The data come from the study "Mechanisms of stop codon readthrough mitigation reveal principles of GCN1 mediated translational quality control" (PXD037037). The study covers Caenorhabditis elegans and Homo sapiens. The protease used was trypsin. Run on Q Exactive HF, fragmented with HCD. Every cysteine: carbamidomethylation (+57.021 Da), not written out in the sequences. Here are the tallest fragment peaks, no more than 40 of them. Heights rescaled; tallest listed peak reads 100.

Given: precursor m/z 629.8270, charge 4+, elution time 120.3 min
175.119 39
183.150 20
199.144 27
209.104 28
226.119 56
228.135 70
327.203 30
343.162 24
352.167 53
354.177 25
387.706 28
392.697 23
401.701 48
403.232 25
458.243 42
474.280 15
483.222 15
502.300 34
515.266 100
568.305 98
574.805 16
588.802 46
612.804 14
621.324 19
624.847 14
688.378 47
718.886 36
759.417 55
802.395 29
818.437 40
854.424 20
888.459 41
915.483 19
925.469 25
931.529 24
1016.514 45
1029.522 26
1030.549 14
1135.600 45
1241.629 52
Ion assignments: [(175.119, "y1"), (403.232, "y3"), (502.300, "y4"), (688.378, "y5"), (759.417, "y6"), (888.459, "y7"), (1016.514, "y8"), (1241.629, "y10"), (621.324, "y10++"), (209.104, "b2"), (352.167, "b7++"), (802.395, "b8"), (401.701, "b8++"), (915.483, "b9"), (458.243, "b9++"), (1029.522, "b10"), (515.266, "b10++"), (588.802, "b11++"), (612.804, "y10-NH3++"), (343.162, "b7-H2O++"), (392.697, "b8-H2O++"), (199.144, "int(VV)"), (226.119, "int(PQ)"), (228.135, "int(IN)"), (327.203, "int(VIN)"), (354.177, "int(PQQ)"), (483.222, "int(PQQE)")]
Rank 1: AHAAHNTVINFVPQQEAWVVER
Match confidence: 99%
PTMs: none
Molecular formula: C113H170N34O32
Theoretical neutral mass: 2515.2720 Da
Error: +2.7 ppm
Intensity explained: 72%
Bond coverage: 14 of 21
Precursor neutral mass: 2515.279 Da
Cleavage: one end was not made by the enzyme